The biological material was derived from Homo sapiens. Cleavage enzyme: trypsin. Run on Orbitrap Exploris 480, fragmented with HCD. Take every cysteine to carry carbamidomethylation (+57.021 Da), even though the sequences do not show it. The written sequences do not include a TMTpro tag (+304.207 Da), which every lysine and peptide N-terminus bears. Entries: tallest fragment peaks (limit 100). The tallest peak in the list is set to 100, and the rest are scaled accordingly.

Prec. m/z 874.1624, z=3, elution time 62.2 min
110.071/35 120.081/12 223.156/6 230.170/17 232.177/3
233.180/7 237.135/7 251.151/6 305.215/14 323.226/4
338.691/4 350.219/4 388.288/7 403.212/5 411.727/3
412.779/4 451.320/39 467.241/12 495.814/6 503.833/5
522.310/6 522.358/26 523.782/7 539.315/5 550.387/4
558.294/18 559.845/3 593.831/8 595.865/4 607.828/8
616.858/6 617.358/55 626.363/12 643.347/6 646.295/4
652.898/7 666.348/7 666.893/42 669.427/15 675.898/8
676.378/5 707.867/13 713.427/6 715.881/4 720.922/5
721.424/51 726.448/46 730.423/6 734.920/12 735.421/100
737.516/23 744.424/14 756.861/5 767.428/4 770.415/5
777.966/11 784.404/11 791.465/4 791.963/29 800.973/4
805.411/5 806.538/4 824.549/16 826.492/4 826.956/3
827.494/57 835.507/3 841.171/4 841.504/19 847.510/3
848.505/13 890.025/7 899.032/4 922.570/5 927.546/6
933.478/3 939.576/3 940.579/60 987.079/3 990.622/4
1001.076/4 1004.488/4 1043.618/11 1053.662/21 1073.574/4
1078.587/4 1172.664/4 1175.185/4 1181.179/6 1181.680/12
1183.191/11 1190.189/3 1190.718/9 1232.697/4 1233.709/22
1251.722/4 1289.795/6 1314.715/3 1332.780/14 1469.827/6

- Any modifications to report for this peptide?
  Yes. The peptide carries the following: phosphorylation on S4.

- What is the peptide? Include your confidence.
  KSPS[+79.9663]AGDVHILTGFAK
Assignment confidence: confident
Runners-up: -

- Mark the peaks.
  {"imm H": 110.071, "imm F": 120.081, "internal HI-CO": 223.156, "internal VH": 237.135, "internal HI": 251.151, "tag ion": 305.215, "internal VHI": 350.219, "b2^2": 412.779, "y1": 451.320, "b4-H3PO4^2": 495.814, "y2": 522.358, "b6-H3PO4^2": 559.845, "y8^2": 595.865, "b7-H3PO4^2": 617.358, "b7^2": 666.348, "b8-H3PO4^2": 666.893, "y3": 669.427, "b8^2": 715.881, "y4": 726.448, "b9-H3PO4^2": 735.421, "b1": 737.516, "b9^2": 784.404, "b10-H3PO4^2": 791.963, "b2-H2O": 806.538, "b2": 824.549, "y5": 827.494, "p-H3PO4^3": 841.504, "b11-H3PO4^2": 848.505, "b12-H3PO4^2": 899.032, "y6-H2O": 922.570, "b13-H3PO4^2": 927.546, "y15-H2O^2": 933.478, "y6": 940.579, "b4-H3PO4": 990.622, "b14-H3PO4^2": 1001.076, "y7": 1053.662, "y8": 1190.718, "b7-H3PO4": 1233.709, "y9": 1289.795, "b8-H3PO4": 1332.780, "b9-H3PO4": 1469.827}

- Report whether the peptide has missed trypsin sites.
  Yes, 1; the enzyme did not cut after K1.